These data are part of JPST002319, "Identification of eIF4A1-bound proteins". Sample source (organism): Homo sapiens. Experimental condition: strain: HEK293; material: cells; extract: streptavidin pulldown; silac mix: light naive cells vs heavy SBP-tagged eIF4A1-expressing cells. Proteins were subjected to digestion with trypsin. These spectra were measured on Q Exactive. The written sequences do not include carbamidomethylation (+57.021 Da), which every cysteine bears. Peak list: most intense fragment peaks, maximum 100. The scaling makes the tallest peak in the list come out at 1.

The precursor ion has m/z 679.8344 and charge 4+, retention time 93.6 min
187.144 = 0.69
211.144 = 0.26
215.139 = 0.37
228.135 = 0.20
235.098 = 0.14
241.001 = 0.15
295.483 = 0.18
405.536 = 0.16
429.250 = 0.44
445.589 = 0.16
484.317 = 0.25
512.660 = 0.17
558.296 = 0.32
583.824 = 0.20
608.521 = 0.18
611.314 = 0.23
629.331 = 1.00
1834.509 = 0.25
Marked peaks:
a2 187.144
int PI 211.144
b2 215.139
y3 429.250
y4 558.296
y5-H2O 611.314
y5 629.331
Peptide candidates:
1) TLTPIIQEYFEHGDTNEVAEMLR[Label:13C(6)15N(4)] 60%